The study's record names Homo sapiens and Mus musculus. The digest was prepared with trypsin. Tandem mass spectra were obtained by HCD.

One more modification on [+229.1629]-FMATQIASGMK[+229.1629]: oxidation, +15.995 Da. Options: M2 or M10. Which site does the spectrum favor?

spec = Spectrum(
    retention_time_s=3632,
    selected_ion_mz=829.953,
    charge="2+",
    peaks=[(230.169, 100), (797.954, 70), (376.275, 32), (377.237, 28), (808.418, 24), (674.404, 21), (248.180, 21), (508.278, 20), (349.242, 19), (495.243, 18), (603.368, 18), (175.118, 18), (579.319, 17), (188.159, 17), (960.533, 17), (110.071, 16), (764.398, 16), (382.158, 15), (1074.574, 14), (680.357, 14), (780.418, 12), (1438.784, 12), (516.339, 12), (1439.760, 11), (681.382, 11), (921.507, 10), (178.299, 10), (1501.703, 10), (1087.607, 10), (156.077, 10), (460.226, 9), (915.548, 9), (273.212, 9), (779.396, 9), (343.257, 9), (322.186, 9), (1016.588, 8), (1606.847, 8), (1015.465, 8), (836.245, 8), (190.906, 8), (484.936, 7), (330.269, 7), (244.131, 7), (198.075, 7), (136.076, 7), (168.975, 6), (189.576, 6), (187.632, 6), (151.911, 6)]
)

The position is M10, as in [+229.1629]-FMATQIASGM[+15.9949]K[+229.1629]. Fits M10, not M2: b2+ at 508.278, b3+ at 579.319 and b5+ at 808.418.

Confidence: 99%
Peak assignments: cleaved tag = 230.17 | a1+ = 349.24 | y1+ = 376.28 | b1+ = 377.24 | b2+ = 508.28 | b3+ = 579.32 | y4-CH4SO+ = 603.37 | y5-CH4SO+ = 674.40 | b4+ = 680.36 | precursor-CH4SO++ = 797.95 | b5+ = 808.42 | y7-CH4SO+ = 915.55 | b6+ = 921.51 | y8-CH4SO+ = 1016.59